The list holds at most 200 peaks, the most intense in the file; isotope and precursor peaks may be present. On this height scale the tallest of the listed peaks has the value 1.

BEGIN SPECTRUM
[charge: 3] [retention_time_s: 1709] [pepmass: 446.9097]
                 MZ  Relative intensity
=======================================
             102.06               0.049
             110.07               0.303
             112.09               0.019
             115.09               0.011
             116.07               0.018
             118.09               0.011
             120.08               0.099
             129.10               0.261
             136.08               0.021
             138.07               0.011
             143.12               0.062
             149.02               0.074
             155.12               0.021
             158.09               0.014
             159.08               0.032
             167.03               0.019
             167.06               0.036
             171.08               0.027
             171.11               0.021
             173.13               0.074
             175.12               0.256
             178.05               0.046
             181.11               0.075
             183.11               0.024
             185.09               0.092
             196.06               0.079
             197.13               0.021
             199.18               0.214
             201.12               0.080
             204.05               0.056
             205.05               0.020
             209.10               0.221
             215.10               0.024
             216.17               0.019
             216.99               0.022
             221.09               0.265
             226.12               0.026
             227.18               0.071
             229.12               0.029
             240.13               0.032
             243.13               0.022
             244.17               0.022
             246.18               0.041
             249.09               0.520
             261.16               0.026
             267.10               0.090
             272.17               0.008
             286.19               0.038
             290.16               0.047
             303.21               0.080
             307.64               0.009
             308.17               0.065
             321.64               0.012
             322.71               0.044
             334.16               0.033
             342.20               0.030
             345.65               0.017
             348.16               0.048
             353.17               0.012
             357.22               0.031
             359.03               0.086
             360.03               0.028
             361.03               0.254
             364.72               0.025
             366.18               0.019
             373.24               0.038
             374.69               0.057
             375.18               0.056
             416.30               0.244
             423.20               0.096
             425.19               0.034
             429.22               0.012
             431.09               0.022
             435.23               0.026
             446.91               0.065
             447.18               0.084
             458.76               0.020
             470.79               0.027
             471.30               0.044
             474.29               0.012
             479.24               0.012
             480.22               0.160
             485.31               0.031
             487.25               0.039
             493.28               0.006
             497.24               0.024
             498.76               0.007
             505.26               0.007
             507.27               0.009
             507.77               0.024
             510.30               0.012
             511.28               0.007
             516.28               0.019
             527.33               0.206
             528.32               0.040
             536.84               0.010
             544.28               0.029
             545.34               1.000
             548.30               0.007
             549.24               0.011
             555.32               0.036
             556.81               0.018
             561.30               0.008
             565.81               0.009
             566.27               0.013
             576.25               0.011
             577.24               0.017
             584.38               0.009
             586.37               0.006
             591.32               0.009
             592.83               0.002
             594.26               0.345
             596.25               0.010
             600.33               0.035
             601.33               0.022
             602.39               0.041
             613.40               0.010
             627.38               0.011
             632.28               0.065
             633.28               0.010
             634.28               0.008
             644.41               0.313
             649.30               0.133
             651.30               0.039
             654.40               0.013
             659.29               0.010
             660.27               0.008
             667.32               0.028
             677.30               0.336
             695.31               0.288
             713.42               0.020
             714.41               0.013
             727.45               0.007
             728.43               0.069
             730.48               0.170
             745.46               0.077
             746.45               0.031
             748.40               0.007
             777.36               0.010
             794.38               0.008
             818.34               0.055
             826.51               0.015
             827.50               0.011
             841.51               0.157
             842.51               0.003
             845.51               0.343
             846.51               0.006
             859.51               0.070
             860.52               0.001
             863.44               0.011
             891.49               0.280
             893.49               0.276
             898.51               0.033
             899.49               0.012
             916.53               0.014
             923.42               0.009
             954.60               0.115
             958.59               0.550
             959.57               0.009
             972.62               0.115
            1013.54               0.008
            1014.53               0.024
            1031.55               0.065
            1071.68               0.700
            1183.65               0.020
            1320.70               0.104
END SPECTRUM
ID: HAVDGNTVELKR - 99%
Modified residues: none
Intensity explained: 44%
Cleavages seen: 10 of 11
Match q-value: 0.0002
From protein: Heterogeneous nuclear ribonucleoprotein A0 (HNRNPA0, Q13151)
Stretches of unproven order: H1-A2
Fragment matches: {"102.06": "immonium E", "110.07": "immonium H", "112.09": "immonium R-NH3", "143.12": "AV-CO internal", "158.09": "y1-NH3", "171.11": "AV internal", "173.13": "TV-CO internal", "175.12": "y1", "181.11": "a2", "183.11": "TV-H2O internal", "201.12": "TV internal", "209.10": "b2", "215.10": "VD internal", "229.12": "VE internal", "243.13": "EL internal", "286.19": "y2-NH3", "290.16": "b3-H2O", "303.21": "y2", "308.17": "b3", "322.71": "y5^2", "342.20": "VEL internal", "348.16": "b7^2", "364.72": "y6-NH3^2", "373.24": "y6^2", "416.30": "y3", "423.20": "b4", "446.91": "p^3", "458.76": "y8^2", "480.22": "b5", "507.27": "y9-H2O^2", "507.77": "y9-NH3^2", "516.28": "y9^2", "527.33": "y4-H2O", "545.34": "y4", "556.81": "y10-H2O^2", "565.81": "y10^2", "566.27": "a6", "576.25": "b6-H2O", "577.24": "b6-NH3", "594.26": "b6", "644.41": "y5", "667.32": "a7", "677.30": "b7-H2O", "695.31": "b7", "728.43": "y6-NH3", "745.46": "y6", "777.36": "b8-NH3", "794.38": "b8", "859.51": "y7", "860.52": "y7+i", "898.51": "y8-H2O", "899.49": "y8-NH3", "916.53": "y8", "923.42": "b9", "1013.54": "y9-H2O", "1014.53": "y9-NH3", "1031.55": "y9", "1183.65": "y11-H2O"}

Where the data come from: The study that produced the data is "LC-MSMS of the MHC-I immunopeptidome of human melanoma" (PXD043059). Species: Homo sapiens. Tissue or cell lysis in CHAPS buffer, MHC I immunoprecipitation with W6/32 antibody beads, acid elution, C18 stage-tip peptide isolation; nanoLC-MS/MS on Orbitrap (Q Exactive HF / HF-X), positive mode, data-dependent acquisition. Sample details: extract: MHC class I immunoprecipitated peptides. The peptides under study were measured in the absence of a protease digestion step.